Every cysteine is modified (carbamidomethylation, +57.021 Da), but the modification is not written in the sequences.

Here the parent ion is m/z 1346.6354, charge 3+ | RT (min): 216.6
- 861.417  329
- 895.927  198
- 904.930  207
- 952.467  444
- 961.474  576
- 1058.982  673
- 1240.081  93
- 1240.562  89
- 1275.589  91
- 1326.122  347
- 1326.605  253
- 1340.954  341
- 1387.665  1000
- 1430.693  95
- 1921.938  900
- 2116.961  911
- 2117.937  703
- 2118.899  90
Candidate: FVRDELLGYEAHYQSLPGCQDATPDMVDAILEEGAK (low, 60%); another sequence or form (low, 40%)
Precursor neutral mass: 4036.884 Da
Peak assignments:
y13: 1387.665
y20: 2116.961
b16: 1921.938
y20^2: 1058.982
b16^2: 961.474
b16-18^2: 952.467
b23^2: 1326.122
parent-17^3: 1340.954
b14^2: 861.417
b15^2: 904.930
b15-18^2: 895.927
b12: 1430.693
b21^2: 1240.081
b22^2: 1275.589

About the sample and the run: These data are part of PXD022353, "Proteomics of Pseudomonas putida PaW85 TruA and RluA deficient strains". Sampled organism(s): Pseudomonas putida KT2440. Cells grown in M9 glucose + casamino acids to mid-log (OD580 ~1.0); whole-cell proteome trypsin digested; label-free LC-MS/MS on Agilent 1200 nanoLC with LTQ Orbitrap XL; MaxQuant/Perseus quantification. The sample: strain: PaW85 (KT2440 isogenic); material: whole cells; genotype: wild type; medium: M9 glucose + casamino acids; time: mid-log phase. For digestion, trypsin was used. MS/MS acquired on LTQ Orbitrap XL.